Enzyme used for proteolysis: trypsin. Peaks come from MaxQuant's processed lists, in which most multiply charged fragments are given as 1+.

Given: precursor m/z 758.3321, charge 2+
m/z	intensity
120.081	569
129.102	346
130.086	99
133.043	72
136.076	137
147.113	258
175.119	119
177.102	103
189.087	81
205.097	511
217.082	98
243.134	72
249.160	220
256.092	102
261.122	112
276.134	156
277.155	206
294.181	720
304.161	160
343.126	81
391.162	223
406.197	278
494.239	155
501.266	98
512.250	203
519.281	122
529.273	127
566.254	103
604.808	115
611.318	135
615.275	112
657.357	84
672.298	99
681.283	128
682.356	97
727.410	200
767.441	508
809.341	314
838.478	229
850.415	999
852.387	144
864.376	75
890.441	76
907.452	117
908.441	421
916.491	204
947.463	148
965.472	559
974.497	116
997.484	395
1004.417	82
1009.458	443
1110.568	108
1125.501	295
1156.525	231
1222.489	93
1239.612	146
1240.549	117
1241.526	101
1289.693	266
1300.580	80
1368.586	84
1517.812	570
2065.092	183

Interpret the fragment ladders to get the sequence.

With m/z 758.3321 and charge 2+, the precursor has a neutral mass of 1514.650 Da.

For the y series, read from the C-terminus and start from water plus a proton (19.018):
y1 147.113: +128.095 = K
y2 294.181: +147.068 = F
y? 512.250: +218.069 = a gap (could be A + M(+15.99), or M + S, in either order)
y? 611.318: +99.068 = V
y? 682.356: +71.038 = A
y? 965.472: +283.116 = a gap (could be P + W, in either order)
y? 1125.501: +160.029 = C(+57.02)
y? 1368.586: +243.085 = a gap (could be D + Q, or E + N, or G + W, in either order)
Taking the last y ion from MH+ leaves 147.07 = F

The b ions, taken from the N-terminus, build up from a proton (1.007):
b2 205.097: +204.090 = a gap (could be F + G, in either order)
b3 276.134: +71.037 = A
b4 391.162: +115.028 = D
b? 1004.417: +613.255 = an unassigned stretch
b? 1222.489: +218.072 = a gap (could be A + M(+15.99), or M + S, in either order)
(MH+ - H2O) less the final b ion: 275.16 = a gap (could be F + K, in either order)

From b 205.097, y 1368.586 and the neutral mass: 57.02 = G

Together the steps give FGADC(+57.02){283.116}AV{218.072}FK, with each open stretch written as its mass.

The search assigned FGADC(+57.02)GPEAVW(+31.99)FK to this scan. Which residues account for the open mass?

GPE accounts for the 283.116 gap (calc. 283.117).
W(+31.99) accounts for the 218.072 gap (calc. 218.069).
Whole peptide: calculated 1514.650 Da, measured 1514.650.

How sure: fairly confident, 90%
Peak labels: immonium F (120.081) | y1-18 (129.102) | y1-17 (130.086) | immonium C(cam) (133.043) | y1 (147.113) | a2 (177.102) | b2 (205.097) | b3 (276.134) | y2-17 (277.155) | y2 (294.181) | b4 (391.162) | y3-18 (494.239) | y3 (512.250) | y4 (611.318) | int. PEAVW(+31.99) (615.275) | y5 (682.356) | y7-18 (890.441) | y8-18 (947.463) | y8 (965.472) | b10 (1004.417) | y9 (1125.501) | b11 (1222.489) | y12 (1368.586)